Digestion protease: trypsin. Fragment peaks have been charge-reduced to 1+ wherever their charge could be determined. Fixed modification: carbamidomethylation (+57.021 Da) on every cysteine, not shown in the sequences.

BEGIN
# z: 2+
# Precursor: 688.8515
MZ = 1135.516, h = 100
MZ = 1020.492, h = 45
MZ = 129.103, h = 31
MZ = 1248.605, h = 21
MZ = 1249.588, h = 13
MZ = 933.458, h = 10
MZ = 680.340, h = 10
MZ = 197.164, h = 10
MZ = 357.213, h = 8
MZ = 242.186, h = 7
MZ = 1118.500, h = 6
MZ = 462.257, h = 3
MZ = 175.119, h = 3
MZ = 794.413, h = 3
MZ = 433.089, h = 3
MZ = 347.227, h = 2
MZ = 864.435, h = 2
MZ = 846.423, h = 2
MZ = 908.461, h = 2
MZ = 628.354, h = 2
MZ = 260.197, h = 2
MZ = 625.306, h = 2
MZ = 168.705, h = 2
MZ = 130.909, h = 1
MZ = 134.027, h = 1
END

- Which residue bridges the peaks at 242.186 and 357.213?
  The difference is 115.027, which corresponds to asparagine (N) with deamidation, residue mass 115.027.

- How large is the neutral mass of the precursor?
  By the relation M = (m/z − 1.00728) × 2, M is 1375.688 Da.

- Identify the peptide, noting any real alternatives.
  KIN(+0.98)SSNMLNQAR
Conf.: firm, 99%

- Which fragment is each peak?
  y_1 = 175.119; y_7 = 846.423; y_8 = 933.458; y_9 = 1020.492; y_10 = 1135.516; y_11 = 1248.605; b_2 = 242.186; b_3 = 357.213; p-NH3++ = 680.340

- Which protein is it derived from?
  V-type proton ATPase subunit E (LOC113499397, A0A7E5W4T6, Trichoplusia ni), residues 69 to 80.

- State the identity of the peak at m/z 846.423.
  m/z 846.423 is due to y_7, that is, the last 7 residues (NMLNQAR), charge 1+.

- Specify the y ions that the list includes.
  y1, y7, y8, y9, y10 and y11.

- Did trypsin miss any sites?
  The enzyme failed to cut after K1, giving a count of 1.